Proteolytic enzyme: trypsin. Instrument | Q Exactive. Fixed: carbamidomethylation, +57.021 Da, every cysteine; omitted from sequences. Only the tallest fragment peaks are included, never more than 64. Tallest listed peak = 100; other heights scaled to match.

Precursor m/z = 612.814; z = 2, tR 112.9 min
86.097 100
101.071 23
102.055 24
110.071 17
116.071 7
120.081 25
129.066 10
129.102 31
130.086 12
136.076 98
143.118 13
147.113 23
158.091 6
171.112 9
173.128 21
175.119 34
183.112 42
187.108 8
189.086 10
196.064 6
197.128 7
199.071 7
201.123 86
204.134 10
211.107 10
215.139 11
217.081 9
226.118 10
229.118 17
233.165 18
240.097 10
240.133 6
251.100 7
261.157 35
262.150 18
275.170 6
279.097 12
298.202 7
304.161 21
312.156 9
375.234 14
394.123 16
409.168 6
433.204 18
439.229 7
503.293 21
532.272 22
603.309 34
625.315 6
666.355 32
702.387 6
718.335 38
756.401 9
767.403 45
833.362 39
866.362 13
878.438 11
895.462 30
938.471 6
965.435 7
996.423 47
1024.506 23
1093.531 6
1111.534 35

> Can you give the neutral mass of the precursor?
Taking the proton mass 1.00728 off the m/z and then multiplying by 2 gives 1223.613 Da.

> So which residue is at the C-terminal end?
R = arginine.

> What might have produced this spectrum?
{"ISEQTYQLSR": "99%"}

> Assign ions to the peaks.
imm(L/I) 86.097; imm(Q) 101.071; imm(E) 102.055; imm(Y) 136.076; y1-NH3 158.091; a2 173.128; y1 175.119; b2-H2O 183.112; int. SE-CO 189.086; int. SE-H2O 199.071; b2 201.123; int. SE 217.081; y2 262.150; b3-H2O 312.156; y3 375.234; y7-H2O++ 439.229; y4 503.293; y5 666.355; y6 767.403; b7-NH3 833.362; y7-NH3 878.438; y7 895.462; y8 1024.506; y9-H2O 1093.531; y9 1111.534
Probable second peptide in the scan: EVYDDAVEER, charge 2, m/z 612.77; its peaks: b2 229.118; y2 304.161; y3 433.204; y4 532.272; y5 603.309; y6 718.335; y8 996.423